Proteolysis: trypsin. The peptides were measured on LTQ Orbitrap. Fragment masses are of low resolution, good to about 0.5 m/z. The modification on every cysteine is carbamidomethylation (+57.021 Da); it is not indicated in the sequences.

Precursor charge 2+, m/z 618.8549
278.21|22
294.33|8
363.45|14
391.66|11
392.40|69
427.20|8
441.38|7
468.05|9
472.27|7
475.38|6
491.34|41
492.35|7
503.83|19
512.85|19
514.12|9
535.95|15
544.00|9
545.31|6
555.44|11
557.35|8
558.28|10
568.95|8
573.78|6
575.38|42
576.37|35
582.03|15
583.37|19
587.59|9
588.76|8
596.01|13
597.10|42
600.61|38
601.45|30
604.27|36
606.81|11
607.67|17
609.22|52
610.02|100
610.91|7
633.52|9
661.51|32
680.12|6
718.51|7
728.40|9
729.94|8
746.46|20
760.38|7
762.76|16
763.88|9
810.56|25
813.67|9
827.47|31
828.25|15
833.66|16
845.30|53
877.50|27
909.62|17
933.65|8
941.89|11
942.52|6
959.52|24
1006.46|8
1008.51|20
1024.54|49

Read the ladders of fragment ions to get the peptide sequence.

A neutral mass of 1235.695 Da follows from the precursor at m/z 618.8549 with charge 2+.

The y ladder begins at 19.018 (water plus a proton) and is read from the C-terminus:
y2 278.21: +259.19 = a gap that could be C(+57.02) + V, or K/Q + M
y3 392.40: +114.19 = N
y4 491.34: +98.94 = V
y5 604.27: +112.93 = L/I
y6 661.51: +57.24 = G
y8 877.50: +215.99 = a gap that could be D + T, or E + S
y9 1024.54: +147.04 = F
Final y -> MH+: 212.16 = a gap that could be D + P, or L/I + V

The b series is read from the N-terminus and starts from a proton (1.007):
b 475.38: +474.37 = a gap that this step does not resolve
b 746.46: +271.08 = a gap that could be D + R
b 959.52: +213.06 = a gap that could be G + R, or N + V
Gap from the last b ion to MH+ - H2O: 259.17 = a gap that could be C(+57.02) + V, or K/Q + M

Given the precursor mass, the b ion at 475.38 and the y ion at 877.50 break bonds that are 115.17 apart: D
Given the precursor mass, the b ion at 475.38 and the y ion at 661.51 break bonds that are 100.82 apart: T

Partial sequence: (212.16 Da)FDTGLVN(259.19 Da). Each L may be isoleucine.

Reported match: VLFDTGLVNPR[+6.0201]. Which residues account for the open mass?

The gap of 212.16 is VL, calculated 212.152.
The gap of 259.19 is PR[+6.0201], calculated 259.174.
Peptide mass: 1235.697 Da (calculated).

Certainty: 99%
Fragment ions:
y2 278.21
y3 392.40
b4 475.38
y4 491.34
y4 isotope 492.35
y9++ 512.85
b5-H2O 558.28
y5 604.27
p-H2O++ 610.02
y6 661.51
a7 718.51
b7-H2O 728.40
b7 746.46
b8-H2O 827.47
y8 877.50
b9-NH3 942.52
b9 959.52
y9-H2O 1006.46
y9 1024.54